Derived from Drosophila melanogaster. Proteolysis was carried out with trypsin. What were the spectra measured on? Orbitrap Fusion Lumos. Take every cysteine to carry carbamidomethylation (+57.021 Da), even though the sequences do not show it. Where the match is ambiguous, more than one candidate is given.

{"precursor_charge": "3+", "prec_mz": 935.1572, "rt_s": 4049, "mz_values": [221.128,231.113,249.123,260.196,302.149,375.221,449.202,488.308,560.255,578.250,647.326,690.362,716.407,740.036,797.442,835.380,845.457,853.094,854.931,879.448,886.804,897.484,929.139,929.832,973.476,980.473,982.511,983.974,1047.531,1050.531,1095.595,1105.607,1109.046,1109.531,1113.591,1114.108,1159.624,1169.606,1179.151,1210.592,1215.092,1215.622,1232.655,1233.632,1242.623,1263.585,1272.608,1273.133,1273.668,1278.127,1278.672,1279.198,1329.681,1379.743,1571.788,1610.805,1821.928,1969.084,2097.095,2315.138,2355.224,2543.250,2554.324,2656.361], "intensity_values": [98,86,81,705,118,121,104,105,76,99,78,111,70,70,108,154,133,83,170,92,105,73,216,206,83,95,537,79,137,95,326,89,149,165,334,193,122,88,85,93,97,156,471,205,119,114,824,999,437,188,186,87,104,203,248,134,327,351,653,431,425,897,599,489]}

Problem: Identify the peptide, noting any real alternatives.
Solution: FTAEEKEVLYTLFHLHEEVIDIK - 0.99

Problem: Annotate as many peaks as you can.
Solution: 221.128 is a2 | 231.113 is b2-H2O | 249.123 is b2 | 260.196 is y2 | 302.149 is b3-H2O | 375.221 is y3 | 449.202 is b4 | 488.308 is y4 | 578.250 is b5 | 647.326 is b11-H2O++ | 690.362 is y11++ | 716.407 is y6 | 797.442 is y13++ | 835.380 is b7 | 845.457 is y7 | 854.931 is b14++ | 929.139 is prec-H2O+++ | 982.511 is y8 | 1047.531 is b9 | 1095.595 is y9 | 1109.046 is b18++ | 1113.591 is y18++ | 1169.606 is y19-NH3++ | 1210.592 is b10 | 1215.092 is b20++ | 1215.622 is y10-NH3 | 1232.655 is y10 | 1233.632 is y20-H2O++ | 1272.608 is b21++ | 1379.743 is y11 | 1571.788 is b13 | 1821.928 is b15 | 1969.084 is y16 | 2355.224 is y19 | 2656.361 is y22